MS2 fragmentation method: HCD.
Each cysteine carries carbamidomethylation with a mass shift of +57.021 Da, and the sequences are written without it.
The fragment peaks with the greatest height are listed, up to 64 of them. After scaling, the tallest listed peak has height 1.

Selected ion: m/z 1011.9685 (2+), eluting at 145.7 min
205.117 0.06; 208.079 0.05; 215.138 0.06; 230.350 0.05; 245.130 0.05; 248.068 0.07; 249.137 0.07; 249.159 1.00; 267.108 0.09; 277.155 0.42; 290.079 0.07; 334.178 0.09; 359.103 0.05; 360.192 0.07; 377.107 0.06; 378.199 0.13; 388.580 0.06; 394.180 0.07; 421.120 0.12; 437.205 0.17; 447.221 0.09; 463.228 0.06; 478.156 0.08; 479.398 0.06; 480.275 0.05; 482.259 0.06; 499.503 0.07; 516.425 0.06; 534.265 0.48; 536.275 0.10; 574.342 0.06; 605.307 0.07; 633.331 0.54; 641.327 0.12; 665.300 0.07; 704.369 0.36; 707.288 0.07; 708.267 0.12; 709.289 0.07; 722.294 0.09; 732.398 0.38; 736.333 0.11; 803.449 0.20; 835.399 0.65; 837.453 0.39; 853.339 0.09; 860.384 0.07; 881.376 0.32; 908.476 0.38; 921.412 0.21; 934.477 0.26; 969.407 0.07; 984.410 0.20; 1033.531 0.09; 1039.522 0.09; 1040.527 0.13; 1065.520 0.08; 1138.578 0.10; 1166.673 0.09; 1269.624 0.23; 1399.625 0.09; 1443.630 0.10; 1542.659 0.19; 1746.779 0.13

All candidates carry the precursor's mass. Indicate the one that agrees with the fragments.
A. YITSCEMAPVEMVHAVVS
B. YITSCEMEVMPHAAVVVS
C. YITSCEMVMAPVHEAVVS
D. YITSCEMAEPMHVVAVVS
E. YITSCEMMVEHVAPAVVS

Answer: C
Matches among the b and y ions: 7 for A, 7 for B, 12 for C, 7 for D and 8 for E.

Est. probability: 99%
Interpreted peaks:
y2 205.117
a2 249.159
b2 277.155
b3-H2O 360.192
b3 378.199
int. CEM 421.120
b4-H2O 447.221
int. PVHE 463.228
int. TSCE 478.156
int. PVHEA 534.265
int. PVHEAV 633.331
y6 641.327
y8 837.453
b15^2 860.384
y9 908.476
b8 984.410
y10 1039.522
y11 1138.578
y12 1269.624
y16 1746.779